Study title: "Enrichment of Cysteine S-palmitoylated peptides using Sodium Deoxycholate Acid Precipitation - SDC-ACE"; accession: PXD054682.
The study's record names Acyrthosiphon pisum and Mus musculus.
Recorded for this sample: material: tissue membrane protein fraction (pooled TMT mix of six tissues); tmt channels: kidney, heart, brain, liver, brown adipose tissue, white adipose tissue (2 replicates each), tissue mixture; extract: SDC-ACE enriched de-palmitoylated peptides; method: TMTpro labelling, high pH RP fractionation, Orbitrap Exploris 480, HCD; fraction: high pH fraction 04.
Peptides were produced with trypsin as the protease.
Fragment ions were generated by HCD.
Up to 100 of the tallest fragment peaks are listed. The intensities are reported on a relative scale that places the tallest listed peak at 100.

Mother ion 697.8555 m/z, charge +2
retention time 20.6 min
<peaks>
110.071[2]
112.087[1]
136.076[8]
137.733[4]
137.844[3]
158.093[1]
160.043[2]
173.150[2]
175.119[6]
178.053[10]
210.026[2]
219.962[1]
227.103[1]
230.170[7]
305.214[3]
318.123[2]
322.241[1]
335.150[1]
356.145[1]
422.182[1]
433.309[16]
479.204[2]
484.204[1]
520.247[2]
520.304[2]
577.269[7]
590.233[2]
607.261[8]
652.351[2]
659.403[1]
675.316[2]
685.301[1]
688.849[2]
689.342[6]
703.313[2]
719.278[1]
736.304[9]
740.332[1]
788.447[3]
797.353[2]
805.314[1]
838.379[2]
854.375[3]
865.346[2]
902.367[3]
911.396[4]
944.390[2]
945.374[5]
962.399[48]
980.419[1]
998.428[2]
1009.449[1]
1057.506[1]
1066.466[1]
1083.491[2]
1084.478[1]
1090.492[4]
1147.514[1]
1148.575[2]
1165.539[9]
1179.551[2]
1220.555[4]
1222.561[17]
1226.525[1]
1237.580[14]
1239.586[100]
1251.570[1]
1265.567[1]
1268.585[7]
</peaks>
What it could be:
- [+304.2071]-KPEEQGSC[+57.0215]R, 80%
- K[+304.2071]PEEQGSC[+57.0215]R, 15%
Same sequence; the site is what is uncertain.
Taxon: Mus musculus
Assigned peaks under the best match:
112.087  immonium R-NH3
158.093  y_1-NH3
175.119  y_1
305.214  cleaved tag
318.123  y_2-NH3
335.150  y_2
356.145  internal PEE
422.182  y_3
433.309  b_1
479.204  y_4
484.204  internal PEEQ
590.233  y_5-NH3
607.261  y_5
659.403  b_3
688.849  prec-H2O++
689.342  prec-NH3++
719.278  y_6-NH3
736.304  y_6
788.447  b_4
865.346  y_7
944.390  y_8-H2O
945.374  y_8-NH3
962.399  y_8